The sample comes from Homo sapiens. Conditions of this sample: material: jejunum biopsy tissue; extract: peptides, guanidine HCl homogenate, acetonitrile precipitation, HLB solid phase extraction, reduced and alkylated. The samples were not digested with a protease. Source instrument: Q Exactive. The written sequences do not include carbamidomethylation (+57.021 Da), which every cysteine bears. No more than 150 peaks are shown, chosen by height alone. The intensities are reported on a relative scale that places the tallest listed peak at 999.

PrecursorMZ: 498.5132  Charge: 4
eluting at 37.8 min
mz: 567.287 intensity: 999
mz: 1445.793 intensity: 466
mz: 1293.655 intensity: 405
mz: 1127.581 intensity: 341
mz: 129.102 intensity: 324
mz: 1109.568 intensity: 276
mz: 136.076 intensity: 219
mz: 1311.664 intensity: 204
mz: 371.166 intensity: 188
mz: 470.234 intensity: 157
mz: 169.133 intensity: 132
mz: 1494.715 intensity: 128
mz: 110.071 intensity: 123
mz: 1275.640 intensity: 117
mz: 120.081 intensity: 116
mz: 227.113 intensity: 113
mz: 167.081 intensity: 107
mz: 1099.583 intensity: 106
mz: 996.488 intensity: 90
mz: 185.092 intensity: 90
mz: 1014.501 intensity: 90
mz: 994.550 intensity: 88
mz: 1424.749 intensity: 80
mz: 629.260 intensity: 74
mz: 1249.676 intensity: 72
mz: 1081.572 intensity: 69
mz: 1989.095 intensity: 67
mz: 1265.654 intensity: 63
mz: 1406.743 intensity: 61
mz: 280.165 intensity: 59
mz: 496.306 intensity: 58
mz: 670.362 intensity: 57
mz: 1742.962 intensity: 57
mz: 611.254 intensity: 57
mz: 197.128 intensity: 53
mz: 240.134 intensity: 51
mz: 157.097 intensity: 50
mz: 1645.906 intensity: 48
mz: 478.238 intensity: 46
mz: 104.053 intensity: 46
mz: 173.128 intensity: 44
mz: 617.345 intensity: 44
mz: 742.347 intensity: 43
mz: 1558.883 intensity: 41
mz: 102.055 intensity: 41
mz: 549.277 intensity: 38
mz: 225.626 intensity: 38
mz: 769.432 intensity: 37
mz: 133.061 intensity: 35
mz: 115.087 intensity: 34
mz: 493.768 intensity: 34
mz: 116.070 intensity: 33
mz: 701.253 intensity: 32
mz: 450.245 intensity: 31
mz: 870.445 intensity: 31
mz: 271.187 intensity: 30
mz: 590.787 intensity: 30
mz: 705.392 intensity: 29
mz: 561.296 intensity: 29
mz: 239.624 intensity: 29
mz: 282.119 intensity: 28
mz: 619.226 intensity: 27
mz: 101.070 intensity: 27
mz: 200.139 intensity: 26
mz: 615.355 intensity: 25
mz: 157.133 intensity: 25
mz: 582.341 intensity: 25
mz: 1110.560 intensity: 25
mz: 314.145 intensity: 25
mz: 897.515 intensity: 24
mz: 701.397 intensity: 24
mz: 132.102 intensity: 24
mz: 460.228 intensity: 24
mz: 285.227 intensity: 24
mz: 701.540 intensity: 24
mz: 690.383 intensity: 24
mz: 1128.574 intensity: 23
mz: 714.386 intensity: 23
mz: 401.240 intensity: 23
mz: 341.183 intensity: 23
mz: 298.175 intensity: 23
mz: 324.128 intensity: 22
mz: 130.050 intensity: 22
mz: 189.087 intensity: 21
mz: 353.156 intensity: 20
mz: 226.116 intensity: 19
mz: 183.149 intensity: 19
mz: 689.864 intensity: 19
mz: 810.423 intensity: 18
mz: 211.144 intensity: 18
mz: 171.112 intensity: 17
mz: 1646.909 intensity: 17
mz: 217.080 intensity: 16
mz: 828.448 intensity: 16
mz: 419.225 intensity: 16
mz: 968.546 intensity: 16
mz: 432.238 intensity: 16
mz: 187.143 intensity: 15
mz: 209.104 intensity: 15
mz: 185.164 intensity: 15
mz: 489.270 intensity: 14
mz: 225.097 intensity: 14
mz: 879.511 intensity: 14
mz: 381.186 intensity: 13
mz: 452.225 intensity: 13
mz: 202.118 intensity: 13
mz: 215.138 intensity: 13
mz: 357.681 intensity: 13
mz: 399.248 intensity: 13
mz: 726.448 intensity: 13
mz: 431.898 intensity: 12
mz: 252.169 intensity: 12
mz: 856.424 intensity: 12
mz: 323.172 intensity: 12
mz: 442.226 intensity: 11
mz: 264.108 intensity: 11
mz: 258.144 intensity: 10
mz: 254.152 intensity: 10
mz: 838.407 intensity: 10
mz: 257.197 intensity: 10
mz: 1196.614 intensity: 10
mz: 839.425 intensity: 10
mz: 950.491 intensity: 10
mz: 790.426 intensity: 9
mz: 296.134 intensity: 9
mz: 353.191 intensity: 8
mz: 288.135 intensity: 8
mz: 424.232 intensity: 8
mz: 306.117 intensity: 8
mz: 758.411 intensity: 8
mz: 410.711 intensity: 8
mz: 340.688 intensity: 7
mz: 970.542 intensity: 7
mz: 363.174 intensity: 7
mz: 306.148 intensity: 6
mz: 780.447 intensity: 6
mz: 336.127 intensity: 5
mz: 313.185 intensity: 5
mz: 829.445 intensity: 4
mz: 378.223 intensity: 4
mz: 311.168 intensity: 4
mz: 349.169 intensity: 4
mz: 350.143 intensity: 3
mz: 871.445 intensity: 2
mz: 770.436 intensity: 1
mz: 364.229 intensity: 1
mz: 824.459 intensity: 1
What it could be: {"EKKEGHFSALPSLPVGSHA": "90%"}
Precursor error: -1.8 ppm
Bond coverage: 10 of 18
Neutral mass: 1990.024 Da
Residues the ladder does not order: E1-K2, K3-F7, S8-A9, P11-S12, H18-A19
Fragment matches:
mz,ion
102.055,a1
110.071,Imm-H
120.081,Imm-F
129.102,internal-VG-CO
157.097,internal-VG
167.081,internal-PS-H2O
169.133,internal-PV-CO
183.149,internal-LP-CO
185.092,internal-PS
197.128,internal-PV
209.104,y2-H2O
211.144,internal-LP
225.097,internal-SH
227.113,y2
240.134,b2-H2O
257.197,internal-KK
258.144,b2
264.108,internal-GSH-H2O
280.165,internal-LPS-H2O
282.119,internal-GSH
296.134,y3-H2O
298.175,internal-LPS
306.117,internal-EGH-H2O
314.145,y3
324.128,internal-EGH
340.688,y7^2
341.183,internal-PVGS
353.156,y4-H2O
371.166,y4
381.186,internal-VGSH
419.225,internal-FSAL
452.225,y5-H2O
470.234,y5
478.238,internal-PVGSH
489.270,y10^2
549.277,y6-H2O
567.287,y6
856.424,b7
996.488,b9-H2O
1014.501,b9
1099.583,a10
1109.568,b10-H2O
1127.581,b10
1128.574,b10 iso1
1293.655,b12-H2O
1311.664,b12
1406.743,b13-H2O
1424.749,b13